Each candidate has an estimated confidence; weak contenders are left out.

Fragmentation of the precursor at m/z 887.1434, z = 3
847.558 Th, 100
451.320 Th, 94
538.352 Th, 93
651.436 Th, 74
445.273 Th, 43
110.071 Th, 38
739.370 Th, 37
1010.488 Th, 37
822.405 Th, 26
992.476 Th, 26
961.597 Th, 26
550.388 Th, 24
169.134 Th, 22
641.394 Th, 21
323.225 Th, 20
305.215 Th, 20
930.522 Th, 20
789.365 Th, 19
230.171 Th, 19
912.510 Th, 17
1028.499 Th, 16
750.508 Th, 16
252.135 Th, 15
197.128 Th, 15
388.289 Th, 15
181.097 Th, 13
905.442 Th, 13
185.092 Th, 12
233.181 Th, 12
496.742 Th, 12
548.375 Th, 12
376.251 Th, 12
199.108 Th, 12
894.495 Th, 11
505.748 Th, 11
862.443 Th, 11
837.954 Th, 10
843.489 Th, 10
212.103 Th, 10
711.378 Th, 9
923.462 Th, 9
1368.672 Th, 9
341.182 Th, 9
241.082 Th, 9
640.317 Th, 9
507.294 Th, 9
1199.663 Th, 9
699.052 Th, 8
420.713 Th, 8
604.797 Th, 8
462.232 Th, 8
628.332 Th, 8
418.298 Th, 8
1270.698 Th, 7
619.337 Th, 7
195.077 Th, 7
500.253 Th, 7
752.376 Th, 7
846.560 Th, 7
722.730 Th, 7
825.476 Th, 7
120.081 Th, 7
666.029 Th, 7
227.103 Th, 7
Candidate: (+304.21)-AS(+79.97)PVTTSPTAATTQNPVLSK(+304.21)
Conf.: confident
Calculated mass: 2658.4127 Da
Precursor mass error: -1.6 ppm
Share of listed intensity explained: 65%
Protein: Ligand-dependent corepressor (LCOR, Q96JN0)
Position in protein: 36-55
Taxon: Homo sapiens
Neutral mass: 2658.408 Da
Order not shown by the fragments: S2-V4, T5-S7, P8-A11, T12-Q14
Peaks accounted for: y5 (847.558); y1 (451.320); y2 (538.352); y3 (651.436); b2-H3PO4 (445.273); b4 (739.370); b7-H2O (1010.488); b5-H2O (822.405); y6 (961.597); PV-CO internal (169.134); b4-H3PO4 (641.394); intact tag (305.215); b7-H3PO4 (930.522); b7 (1028.499); y4 (750.508); PV internal (197.128); PT-H2O internal (181.097); SP internal (185.092); b1 (376.251); PT internal (199.108); b6-H3PO4 (843.489); NP internal (212.103); a4 (711.378); b6-H2O (923.462); b11 (1368.672); PTAA internal (341.182); b10-H3PO4 (1199.663); b11-H3PO4 (1270.698)

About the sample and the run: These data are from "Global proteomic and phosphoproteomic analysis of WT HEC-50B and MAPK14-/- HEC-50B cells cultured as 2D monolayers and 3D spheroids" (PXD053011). In terms of species, the sample is from Homo sapiens. Experimental condition: strain: HEC-50B; material: cells; time: 12 days culture; extract: phosphopeptides (Fe-NTA enrichment); mixed conditions: wild type and MAPK14 knockout, 2D monolayer and 3D spheroid; fraction: 2. Protein cleavage by trypsin. Spectra were recorded on Orbitrap Exploris 480 using HCD fragmentation.